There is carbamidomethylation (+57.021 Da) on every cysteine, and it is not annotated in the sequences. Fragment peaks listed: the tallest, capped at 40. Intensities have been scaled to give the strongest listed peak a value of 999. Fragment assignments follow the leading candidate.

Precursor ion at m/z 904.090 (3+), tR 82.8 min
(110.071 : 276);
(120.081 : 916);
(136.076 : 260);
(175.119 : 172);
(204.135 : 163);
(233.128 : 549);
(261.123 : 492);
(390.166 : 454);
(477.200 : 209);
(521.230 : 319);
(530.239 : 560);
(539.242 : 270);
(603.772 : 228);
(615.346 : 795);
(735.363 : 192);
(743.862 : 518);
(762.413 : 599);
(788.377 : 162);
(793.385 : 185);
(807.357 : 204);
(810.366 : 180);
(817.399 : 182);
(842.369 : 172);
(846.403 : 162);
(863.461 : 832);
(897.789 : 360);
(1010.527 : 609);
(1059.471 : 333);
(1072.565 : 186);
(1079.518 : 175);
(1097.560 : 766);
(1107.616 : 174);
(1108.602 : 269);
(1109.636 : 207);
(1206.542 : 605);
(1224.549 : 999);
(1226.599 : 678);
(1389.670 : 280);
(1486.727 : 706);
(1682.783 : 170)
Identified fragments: [(175.119, "y1+ +R"), (615.346, "y5+"), (762.413, "y6+ +F"), (863.461, "y7+ +T"), (1010.527, "y8+ +F"), (1097.560, "y9+ +S"), (1226.599, "y10+ +E"), (1389.670, "y11+ +Y"), (1486.727, "y12+ +P"), (743.862, "y12++"), (817.399, "y13++ +F"), (788.377, "b6+"), (539.242, "b9++ +DSS"), (1224.549, "b10+ +F"), (807.357, "b13++ +PYE"), (1059.471, "b9-H2O+"), (530.239, "b9-H2O++"), (1206.542, "b10-H2O+"), (603.772, "b10-H2O++"), (233.128, "internal-PY-CO"), (261.123, "internal-PY"), (390.166, "internal-PYE"), (477.200, "internal-PYES"), (110.071, "immonium H"), (120.081, "immonium F"), (136.076, "immonium Y")]
Ranked matches: {"HWHLVDDSSFPYESFTFPELTR": 0.99}
Mods: none
Explained intensity: 81%
Bond coverage: 11 of 21
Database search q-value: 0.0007
Protein: Beta-hexosaminidase subunit alpha (Hexa, P29416)
Measured neutral mass: 2709.248 Da
Specificity: one end was not made by the enzyme

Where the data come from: Derived from Mus musculus. The sample: material: primary myoblasts; genotype: floxed control (Tnf flox); time: 2 days differentiation; extract: cytoplasmic protein fraction. Digestion enzyme: trypsin. Spectra were recorded on Orbitrap Exploris 480 using HCD fragmentation.